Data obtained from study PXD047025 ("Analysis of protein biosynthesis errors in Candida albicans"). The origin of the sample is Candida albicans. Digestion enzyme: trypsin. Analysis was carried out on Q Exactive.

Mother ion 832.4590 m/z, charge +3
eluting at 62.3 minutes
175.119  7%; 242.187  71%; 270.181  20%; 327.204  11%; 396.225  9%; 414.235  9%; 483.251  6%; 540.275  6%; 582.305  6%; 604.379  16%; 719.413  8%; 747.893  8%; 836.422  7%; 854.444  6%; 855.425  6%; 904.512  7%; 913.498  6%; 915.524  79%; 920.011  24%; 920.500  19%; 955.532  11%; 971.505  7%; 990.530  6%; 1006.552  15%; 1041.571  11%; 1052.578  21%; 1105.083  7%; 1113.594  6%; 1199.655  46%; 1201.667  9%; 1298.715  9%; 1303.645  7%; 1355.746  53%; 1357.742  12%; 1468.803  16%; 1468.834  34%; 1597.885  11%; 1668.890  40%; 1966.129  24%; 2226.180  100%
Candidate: (cam)-VLGSATAGIAEIGVFHPVDTISKR, probability 0.70
Precursor neutral mass: 2494.355 Da
Annotation: 175.12 = y1+; 242.19 = a2+; 270.18 = b2+; 327.20 = b3+; 396.23 = b4-H2O+; 414.24 = b4+; 604.38 = y5+; 719.41 = y6+; 915.52 = y8+; 920.01 = y17++; 955.53 = y18++; 1041.57 = y20++; 1052.58 = y9+; 1105.08 = y22-NH3++; 1113.59 = y22++; 1199.66 = y10+; 1298.72 = y11+; 1355.75 = y12+; 1468.83 = y13+; 1597.89 = y14+; 1668.89 = y15+; 2226.18 = y22+